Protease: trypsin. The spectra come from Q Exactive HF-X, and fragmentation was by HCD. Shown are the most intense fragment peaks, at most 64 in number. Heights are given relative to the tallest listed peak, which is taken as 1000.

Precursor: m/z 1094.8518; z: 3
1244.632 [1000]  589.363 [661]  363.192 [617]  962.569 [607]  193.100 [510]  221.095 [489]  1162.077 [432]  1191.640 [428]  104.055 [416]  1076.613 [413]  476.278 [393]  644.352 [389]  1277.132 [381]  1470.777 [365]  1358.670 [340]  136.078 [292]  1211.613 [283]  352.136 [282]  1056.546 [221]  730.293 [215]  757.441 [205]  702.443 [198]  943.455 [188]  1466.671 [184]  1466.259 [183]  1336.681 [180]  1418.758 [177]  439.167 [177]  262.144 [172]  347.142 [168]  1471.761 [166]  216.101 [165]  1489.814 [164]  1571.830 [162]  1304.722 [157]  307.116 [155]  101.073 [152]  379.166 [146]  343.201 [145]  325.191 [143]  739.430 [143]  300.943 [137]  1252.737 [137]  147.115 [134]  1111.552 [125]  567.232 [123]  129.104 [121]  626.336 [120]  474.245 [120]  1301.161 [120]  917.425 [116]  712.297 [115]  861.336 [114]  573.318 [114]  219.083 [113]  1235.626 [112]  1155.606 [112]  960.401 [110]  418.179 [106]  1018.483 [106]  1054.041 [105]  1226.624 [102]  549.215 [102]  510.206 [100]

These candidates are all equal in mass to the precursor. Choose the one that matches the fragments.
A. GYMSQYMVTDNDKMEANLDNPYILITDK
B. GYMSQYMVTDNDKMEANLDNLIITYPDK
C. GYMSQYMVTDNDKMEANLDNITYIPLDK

Answer: A
Matching the b and y ions to the spectrum gives 25 for A, 21 for B and 21 for C.

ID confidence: 99%
Fragment assignments:
589.363 → y5
363.192 → y3
962.569 → y8
193.100 → a2
221.095 → b2
1162.077 → y20++
1191.640 → y10
104.055 → immonium M
1076.613 → y9
476.278 → y4
644.352 → y11-NH3++
1277.132 → y22++
1358.670 → y23++
136.078 → immonium Y
1211.613 → y21++
352.136 → b3
730.293 → b6
702.443 → y6
1418.758 → y12
439.167 → b4
262.144 → y2
347.142 → internal MSQ
216.101 → internal SQ
1489.814 → y13
1304.722 → y11
101.073 → immonium Q
379.166 → internal SQY
147.115 → y1
1111.552 → y19++
567.232 → b5
129.104 → y1-H2O
712.297 → b6-H2O
861.336 → b7
219.083 → internal MS
960.401 → b8
1054.041 → y18++
549.215 → b5-H2O
510.206 → internal YMSQ